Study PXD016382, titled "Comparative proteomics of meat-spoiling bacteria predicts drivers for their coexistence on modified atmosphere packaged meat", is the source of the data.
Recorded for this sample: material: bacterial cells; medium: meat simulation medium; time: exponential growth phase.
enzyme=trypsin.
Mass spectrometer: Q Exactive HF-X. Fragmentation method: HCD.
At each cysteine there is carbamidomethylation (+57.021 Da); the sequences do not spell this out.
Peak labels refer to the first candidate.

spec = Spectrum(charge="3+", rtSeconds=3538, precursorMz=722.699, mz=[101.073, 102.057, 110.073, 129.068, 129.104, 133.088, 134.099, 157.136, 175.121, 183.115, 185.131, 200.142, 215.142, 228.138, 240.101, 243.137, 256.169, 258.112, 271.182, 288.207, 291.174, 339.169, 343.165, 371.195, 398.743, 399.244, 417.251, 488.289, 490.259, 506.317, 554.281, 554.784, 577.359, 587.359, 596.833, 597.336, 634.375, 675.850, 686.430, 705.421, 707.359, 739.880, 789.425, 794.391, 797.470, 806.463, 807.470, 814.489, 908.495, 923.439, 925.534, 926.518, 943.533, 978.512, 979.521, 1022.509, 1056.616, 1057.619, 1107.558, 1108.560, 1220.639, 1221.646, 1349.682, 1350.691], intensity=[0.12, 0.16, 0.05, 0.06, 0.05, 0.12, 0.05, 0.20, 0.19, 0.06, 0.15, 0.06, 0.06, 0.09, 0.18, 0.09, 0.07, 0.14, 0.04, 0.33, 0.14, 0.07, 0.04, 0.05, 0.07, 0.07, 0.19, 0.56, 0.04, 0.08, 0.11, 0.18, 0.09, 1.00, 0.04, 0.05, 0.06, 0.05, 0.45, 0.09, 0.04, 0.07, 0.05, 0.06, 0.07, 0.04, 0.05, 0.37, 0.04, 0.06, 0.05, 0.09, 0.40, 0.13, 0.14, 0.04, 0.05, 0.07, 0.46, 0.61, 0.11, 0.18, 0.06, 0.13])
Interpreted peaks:
- H immonium, 110.073
- a2, 200.142
- b2, 228.138
- b3, 343.165
- y5, 707.359
- y8, 1022.509
Candidate: LNDLFHYQLSDINWM(ox)LK
Probability correct: 0.45